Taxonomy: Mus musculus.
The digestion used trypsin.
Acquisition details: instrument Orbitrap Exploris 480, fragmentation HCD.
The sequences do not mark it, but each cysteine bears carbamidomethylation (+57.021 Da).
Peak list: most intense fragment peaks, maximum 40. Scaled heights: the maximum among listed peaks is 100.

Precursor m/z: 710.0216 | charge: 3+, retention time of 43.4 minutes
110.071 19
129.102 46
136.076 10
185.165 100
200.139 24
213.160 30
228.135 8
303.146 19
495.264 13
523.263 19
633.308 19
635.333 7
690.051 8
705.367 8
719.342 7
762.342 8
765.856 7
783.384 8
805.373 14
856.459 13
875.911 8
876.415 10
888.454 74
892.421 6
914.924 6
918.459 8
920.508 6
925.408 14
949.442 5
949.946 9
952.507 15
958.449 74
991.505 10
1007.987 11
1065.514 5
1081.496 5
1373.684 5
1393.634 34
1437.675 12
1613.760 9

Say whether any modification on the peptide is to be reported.
No modification to report.

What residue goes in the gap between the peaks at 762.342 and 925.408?
The peaks are 163.066 apart, matching tyrosine (Y) with residue mass 163.063.

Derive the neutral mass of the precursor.
It comes to 2127.043 Da, via (m/z − 1.00728) × 3.

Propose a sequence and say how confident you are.
LVSGIQHPGSAGVYETTQHF
Chance of being right: 99%

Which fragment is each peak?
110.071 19 imm. H
129.102 46 unassigned
136.076 10 imm. Y
185.165 100 a2
200.139 24 unassigned
213.160 30 b2
228.135 8 internal AGV
303.146 19 y2
495.264 13 unassigned
523.263 19 unassigned
633.308 19 unassigned
635.333 7 unassigned
690.051 8 unassigned
705.367 8 unassigned
719.342 7 unassigned
762.342 8 y6
765.856 7 y14++
783.384 8 unassigned
805.373 14 unassigned
856.459 13 unassigned
875.911 8 unassigned
876.415 10 unassigned
888.454 74 unassigned
892.421 6 unassigned
914.924 6 unassigned
918.459 8 unassigned
920.508 6 unassigned
925.408 14 y7
949.442 5 y18-H2O++
949.946 9 y18-NH3++
952.507 15 unassigned
958.449 74 y18++
991.505 10 unassigned
1007.987 11 y19++
1065.514 5 unassigned
1081.496 5 y9
1373.684 5 unassigned
1393.634 34 y13
1437.675 12 unassigned
1613.760 9 unassigned

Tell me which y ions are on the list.
y2, y6, y7, y9, y13, y14, y18 and y19.

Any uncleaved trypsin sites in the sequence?
None present.

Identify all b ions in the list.
b2.

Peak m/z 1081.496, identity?
The signal at m/z 1081.496 corresponds to y9, namely the last 9 residues (GVYETTQHF), charge 1+.